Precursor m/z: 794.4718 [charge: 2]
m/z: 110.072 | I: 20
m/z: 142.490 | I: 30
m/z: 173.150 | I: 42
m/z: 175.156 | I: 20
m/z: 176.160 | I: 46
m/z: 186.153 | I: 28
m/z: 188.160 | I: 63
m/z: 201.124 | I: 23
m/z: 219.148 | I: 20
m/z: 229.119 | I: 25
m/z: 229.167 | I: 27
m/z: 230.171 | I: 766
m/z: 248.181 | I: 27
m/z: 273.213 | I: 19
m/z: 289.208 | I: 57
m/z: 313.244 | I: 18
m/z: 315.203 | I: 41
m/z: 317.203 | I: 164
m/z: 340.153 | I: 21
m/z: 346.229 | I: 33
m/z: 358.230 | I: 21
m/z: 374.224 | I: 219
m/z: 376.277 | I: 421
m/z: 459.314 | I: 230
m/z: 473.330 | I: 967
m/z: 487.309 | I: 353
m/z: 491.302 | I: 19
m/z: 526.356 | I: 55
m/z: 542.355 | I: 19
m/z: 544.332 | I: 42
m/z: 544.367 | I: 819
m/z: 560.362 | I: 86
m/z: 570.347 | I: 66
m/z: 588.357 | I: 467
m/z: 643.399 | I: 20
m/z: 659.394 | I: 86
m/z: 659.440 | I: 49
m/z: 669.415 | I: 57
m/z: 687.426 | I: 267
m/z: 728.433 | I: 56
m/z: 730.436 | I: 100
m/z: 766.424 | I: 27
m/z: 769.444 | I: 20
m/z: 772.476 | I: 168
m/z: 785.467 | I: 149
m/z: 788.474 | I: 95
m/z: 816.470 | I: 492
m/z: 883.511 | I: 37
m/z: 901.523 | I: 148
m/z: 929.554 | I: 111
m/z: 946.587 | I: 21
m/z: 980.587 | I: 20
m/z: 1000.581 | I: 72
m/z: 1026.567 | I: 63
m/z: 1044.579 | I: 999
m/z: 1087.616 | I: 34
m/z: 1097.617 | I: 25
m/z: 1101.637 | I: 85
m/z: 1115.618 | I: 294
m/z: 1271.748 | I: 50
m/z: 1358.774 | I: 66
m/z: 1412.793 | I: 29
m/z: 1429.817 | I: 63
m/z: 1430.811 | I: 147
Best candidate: [TMT6plex]-SGLTVELDAPK[TMT6plex], probability 99%
Modifications: a TMT 6/10/11-plex tag on the N-terminus and a TMT 6/10/11-plex tag on K11
Chemical formula: C65[13C]8H124N14[15N]2O22
Theoretical neutral mass: 1586.9285 Da
Precursor mass error: +0.3 ppm
Annotated peaks:
- 376.28: y1
- 473.33: y2
- 544.37: y3
- 659.39: y4
- 772.48: y5
- 901.52: y6
- 1000.58: y7
- 1101.64: y8
- 1271.75: y10
- 317.20: b1
- 374.22: b2
- 487.31: b3
- 588.36: b4
- 687.43: b5
- 816.47: b6
- 929.55: b7
- 1044.58: b8
- 1115.62: b9
- 526.36: y3-H2O
- 883.51: y6-H2O
- 570.35: b4-H2O
- 669.42: b5-H2O
- 1026.57: b8-H2O
- 1097.62: b9-H2O
- 289.21: a1
- 346.23: a2
- 459.31: a3
- 560.36: a4
- 788.47: a6
- 1087.62: a9
- 785.47: prec-H2O++
- 201.12: internal TV
- 229.12: internal VE
- 230.17: cleaved tag

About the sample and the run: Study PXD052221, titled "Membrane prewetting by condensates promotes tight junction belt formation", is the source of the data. Material from Canis lupus familiaris was analysed. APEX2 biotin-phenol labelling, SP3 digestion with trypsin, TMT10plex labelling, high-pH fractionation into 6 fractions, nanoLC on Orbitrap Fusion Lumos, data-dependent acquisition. Sample details: strain: MDCK-II. Proteins were proteolysed with trypsin. Tandem mass spectra were obtained on Orbitrap Fusion Lumos.